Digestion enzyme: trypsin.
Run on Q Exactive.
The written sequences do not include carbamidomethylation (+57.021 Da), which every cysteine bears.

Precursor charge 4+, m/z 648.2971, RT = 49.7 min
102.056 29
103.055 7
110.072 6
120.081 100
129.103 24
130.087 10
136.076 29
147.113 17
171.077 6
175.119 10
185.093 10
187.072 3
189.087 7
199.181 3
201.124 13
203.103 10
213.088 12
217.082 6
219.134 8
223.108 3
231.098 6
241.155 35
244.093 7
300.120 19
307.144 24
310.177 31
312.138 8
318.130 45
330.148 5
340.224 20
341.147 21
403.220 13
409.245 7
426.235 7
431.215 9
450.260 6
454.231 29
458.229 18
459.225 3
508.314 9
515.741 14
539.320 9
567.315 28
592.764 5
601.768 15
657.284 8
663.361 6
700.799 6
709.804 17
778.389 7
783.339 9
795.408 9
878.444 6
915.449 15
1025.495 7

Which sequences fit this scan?
  LPDQLPMTEFSEGDN(+0.98)HDRTVCK (0.99)

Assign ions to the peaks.
m/z 147.113: y_1
m/z 307.144: y_2
m/z 663.361: y_5
m/z 778.389: y_6
m/z 915.449: y_7
m/z 458.229: y_7 2+
m/z 515.741: y_8 2+
m/z 601.768: y_10 2+
m/z 709.804: y_12 2+
m/z 783.339: y_13 2+
m/z 454.231: b_4
m/z 567.315: b_5
m/z 795.408: b_7
m/z 1025.495: b_9
m/z 129.103: y_1-H2O
m/z 130.087: y_1-NH3
m/z 592.764: y_10-H2O 2+
m/z 657.284: y_11-H2O 2+
m/z 700.799: y_12-H2O 2+
m/z 878.444: b_8-H2O
m/z 426.235: a_4
m/z 539.320: a_5
m/z 185.093: internal-PD-CO
m/z 187.072: internal-EG
m/z 189.087: internal-SE-CO
m/z 201.124: internal-TV
m/z 203.103: internal-TE-CO
m/z 213.088: internal-PD
m/z 217.082: internal-SE
m/z 231.098: internal-TE
m/z 244.093: internal-DQ
m/z 312.138: internal-PMT-H2O
m/z 330.148: internal-PMT
m/z 341.147: internal-PDQ
m/z 102.056: immonium E
m/z 110.072: immonium H
m/z 120.081: immonium F

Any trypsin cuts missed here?
The missed-cleavage count is 1, with no cut after R18.

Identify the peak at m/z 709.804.
m/z 709.804 = y_12 2+; the last 12 residues (SEGDNHDRTVCK), charge 2+.